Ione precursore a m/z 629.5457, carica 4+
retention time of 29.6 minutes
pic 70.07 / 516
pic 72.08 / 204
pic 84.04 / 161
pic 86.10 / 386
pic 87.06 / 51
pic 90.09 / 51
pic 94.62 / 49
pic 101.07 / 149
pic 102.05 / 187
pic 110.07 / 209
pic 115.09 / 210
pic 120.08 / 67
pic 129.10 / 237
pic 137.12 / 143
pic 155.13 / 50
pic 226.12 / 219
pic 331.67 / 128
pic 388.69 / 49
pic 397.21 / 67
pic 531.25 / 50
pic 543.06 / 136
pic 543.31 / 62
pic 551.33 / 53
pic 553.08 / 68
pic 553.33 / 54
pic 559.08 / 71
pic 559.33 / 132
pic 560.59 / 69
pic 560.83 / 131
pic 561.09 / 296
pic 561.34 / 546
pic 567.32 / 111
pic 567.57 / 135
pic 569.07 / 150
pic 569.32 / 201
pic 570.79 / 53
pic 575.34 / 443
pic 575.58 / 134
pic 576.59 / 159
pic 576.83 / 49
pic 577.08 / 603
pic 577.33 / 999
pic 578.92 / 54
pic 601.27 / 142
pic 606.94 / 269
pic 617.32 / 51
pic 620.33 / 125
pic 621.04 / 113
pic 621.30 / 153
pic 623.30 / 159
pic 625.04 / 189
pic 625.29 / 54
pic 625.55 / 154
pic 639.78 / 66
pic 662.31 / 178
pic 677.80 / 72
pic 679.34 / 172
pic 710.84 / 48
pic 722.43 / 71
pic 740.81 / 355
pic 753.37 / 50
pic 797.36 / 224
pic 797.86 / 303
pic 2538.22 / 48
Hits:
* EPEKVNPQISDEKDEDEKEEK	0.90
Precursor mass error: -2.9 ppm | Bonds covered: 5 of 20 | Source protein: DNA (cytosine-5)-methyltransferase 1 (DNMT1, P26358) | Location: 303-323 | Species: Homo sapiens | Residues the ladder does not order: E1-N6, P7-Q8, S10-D11, E12-D16, E17-K21
Assignments:
imm(P): 70.07
imm(V): 72.08
imm(E-H2O): 84.04
imm(L/I): 86.10
imm(N): 87.06
imm(Q): 101.07
a(1): 102.05
y(1)-H2O: 129.10
y(5)^2+: 331.67
b(7)-H2O^2+: 388.69
y(15)^3+: 606.94
precursor-H2O^4+: 625.04
precursor-NH3^4+: 625.29
y(10)^2+: 639.78
b(6)-H2O: 679.34
y(12)^2+: 740.81
y(13)^2+: 797.36
y(13)^2+ isotope: 797.86

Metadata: Sample from Homo sapiens. Experimental condition: strain: U2OS; material: cells; extract: nuclear fraction; method: SILAC labelling, Q Exactive. Protein digestion was performed with trypsin. Method used for fragmentation: HCD.